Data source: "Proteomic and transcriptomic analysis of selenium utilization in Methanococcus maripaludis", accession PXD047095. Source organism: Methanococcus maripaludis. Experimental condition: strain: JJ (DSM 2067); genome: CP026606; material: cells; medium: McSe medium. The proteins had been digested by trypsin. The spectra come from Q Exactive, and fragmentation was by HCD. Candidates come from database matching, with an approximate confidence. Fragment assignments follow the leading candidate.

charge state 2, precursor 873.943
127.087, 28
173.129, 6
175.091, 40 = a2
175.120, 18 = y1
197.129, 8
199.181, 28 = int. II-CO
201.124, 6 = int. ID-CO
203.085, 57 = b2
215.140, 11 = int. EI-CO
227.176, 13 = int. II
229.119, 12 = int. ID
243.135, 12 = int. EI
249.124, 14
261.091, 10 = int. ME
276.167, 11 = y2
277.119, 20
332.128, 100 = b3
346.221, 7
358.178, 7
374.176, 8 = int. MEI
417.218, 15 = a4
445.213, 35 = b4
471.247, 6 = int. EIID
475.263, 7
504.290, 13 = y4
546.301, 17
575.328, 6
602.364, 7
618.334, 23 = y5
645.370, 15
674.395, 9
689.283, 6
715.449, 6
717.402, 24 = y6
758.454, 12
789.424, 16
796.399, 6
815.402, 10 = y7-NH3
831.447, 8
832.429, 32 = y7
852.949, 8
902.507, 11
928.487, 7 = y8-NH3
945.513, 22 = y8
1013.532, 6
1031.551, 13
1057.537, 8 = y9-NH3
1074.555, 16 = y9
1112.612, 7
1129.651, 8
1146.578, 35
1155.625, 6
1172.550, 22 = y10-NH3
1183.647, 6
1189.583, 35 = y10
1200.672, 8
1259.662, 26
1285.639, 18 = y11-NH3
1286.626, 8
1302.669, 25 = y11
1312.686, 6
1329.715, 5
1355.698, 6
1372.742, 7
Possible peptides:
#1 AMEIIDELDVNGK[Carbamyl]TR, probability 90%
Modified residues: carbamylation on K13; Calculated monoisotopic mass: 1745.8618 Da; Matched intensity: 63%; Cleavages seen: 12 of 14; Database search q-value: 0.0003